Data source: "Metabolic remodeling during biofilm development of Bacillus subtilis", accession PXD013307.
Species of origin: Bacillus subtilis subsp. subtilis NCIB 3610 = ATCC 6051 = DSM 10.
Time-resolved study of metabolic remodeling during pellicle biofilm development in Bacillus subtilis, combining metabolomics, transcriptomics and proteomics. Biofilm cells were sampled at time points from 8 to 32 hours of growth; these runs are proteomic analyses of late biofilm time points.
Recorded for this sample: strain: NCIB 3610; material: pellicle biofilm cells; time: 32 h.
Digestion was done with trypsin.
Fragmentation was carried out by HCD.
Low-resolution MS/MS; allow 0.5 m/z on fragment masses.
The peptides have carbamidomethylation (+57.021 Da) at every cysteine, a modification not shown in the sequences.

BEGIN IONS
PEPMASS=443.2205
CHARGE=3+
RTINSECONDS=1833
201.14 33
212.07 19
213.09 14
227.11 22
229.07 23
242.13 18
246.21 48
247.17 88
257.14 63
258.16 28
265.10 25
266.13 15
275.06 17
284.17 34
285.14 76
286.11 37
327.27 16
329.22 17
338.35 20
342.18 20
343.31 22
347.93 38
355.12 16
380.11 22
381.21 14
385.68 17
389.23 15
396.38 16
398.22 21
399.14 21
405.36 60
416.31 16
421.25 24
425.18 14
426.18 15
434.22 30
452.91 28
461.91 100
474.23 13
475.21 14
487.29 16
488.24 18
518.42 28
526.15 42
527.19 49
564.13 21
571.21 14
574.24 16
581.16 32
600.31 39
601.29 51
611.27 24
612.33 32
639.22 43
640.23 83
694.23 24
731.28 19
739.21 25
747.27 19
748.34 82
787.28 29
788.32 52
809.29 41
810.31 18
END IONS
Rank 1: EYILDICHHK
Match probability: 99%
Formula: C59H90N16O17S
Calculated mass: 1326.6391 Da
Share of listed intensity explained: 24%
Cleavages seen: 7 of 9
Fragment matches:
- 284.17: y2 +HK
- 421.25: y3 +H
- 581.16: y4 +C
- 694.23: y5 +I
- 347.93: y5^2
- 809.29: y6 +D
- 405.36: y6^2
- 461.91: y7^2 +L
- 518.42: y8^2 +I
- 747.27: b6
- 564.13: y4-NH3
- 275.06: b2-H2O
- 265.10: a2
- 810.31: y6 iso1